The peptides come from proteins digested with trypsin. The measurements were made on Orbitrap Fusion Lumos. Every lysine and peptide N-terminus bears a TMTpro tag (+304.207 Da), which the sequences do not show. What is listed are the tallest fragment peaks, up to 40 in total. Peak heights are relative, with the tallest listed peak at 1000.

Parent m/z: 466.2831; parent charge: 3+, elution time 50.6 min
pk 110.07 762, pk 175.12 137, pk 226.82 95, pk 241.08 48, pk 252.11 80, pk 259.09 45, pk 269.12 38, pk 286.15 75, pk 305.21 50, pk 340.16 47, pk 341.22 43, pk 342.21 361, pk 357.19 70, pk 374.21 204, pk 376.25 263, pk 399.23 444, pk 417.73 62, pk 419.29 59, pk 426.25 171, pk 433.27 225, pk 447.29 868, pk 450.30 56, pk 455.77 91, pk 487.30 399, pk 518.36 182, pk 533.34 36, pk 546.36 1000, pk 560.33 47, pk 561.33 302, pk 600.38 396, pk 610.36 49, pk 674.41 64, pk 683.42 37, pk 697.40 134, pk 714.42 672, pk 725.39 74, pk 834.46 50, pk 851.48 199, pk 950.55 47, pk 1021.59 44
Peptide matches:
- AAVHNLLAQR (prob. 0.99)
Modifications: only the fixed ones
Monoisotopic mass: 1395.8271 Da
Error: +0.2 ppm
Explained intensity: 86%
Bond coverage: 8 of 9
Fragment assignments:
ion	m/z
y1	175.12
y3	374.21
y4	487.30
y5	600.38
y6	714.42
y7	851.48
y7²⁺	426.25
y8	950.55
y9	1021.59
b1	376.25
b2	447.29
b3	546.36
b4	683.42
b4²⁺	342.21
b5²⁺	399.23
b6²⁺	455.77
y2-NH3	286.15
y3-NH3	357.19
y6-NH3	697.40
y7-NH3	834.46
y7-NH3²⁺	417.73
a2	419.29
a3	518.36
HN internal	252.11
NLL internal	341.22
immonium H	110.07
intact tag	305.21